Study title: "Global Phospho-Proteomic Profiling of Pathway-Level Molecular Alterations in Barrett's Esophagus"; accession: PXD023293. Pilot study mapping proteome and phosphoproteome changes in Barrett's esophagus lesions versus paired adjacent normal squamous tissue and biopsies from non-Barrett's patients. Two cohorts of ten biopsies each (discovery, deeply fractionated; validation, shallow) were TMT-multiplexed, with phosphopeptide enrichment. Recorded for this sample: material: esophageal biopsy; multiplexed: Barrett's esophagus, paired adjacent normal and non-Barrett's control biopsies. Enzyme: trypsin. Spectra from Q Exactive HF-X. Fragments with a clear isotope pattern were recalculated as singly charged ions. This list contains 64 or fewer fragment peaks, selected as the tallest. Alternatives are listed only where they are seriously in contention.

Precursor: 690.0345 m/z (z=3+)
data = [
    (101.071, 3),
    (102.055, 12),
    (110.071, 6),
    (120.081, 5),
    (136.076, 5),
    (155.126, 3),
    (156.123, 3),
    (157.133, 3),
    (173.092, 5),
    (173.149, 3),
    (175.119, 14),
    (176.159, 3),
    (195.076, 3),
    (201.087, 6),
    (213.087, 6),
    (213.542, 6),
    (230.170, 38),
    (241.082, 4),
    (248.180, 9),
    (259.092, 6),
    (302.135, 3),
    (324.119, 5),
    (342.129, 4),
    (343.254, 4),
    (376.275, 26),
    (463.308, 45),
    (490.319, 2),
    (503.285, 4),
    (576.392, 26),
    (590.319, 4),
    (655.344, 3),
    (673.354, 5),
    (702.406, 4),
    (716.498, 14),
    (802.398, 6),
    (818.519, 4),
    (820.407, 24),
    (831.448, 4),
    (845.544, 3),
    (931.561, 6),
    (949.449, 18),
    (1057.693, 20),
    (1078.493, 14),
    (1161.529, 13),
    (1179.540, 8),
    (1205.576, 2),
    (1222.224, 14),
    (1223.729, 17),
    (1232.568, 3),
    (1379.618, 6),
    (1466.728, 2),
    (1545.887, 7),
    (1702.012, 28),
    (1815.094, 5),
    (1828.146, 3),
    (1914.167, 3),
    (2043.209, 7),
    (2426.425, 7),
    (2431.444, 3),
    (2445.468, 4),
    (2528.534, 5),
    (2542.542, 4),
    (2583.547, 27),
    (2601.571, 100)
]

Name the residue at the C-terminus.
That is lysine (K).

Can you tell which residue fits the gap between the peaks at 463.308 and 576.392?
The spacing comes out at 113.084. That corresponds to leucine or isoleucine (L/I), residue mass 113.084.

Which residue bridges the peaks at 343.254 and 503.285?
Difference 160.031, in line with cysteine (C) with carbamidomethylation (residue mass 160.031).

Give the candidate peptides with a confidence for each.
[TMT6plex]-LC[Carbamidomethyl]STEEETAELLSK[TMT6plex] (confident)

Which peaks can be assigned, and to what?
102.06  imm. E
230.17  tag ion
302.14  internal ETA
343.25  b(1)
376.28  y(1)
463.31  y(2)
503.29  b(2)
576.39  y(3)
590.32  b(3)
673.35  b(4)-H2O
802.40  b(5)-H2O
818.52  y(5)
820.41  b(5)
949.45  b(6)
1078.49  b(7)
1161.53  b(8)-H2O
1179.54  b(8)
1232.57  b(9)-H2O
1379.62  b(10)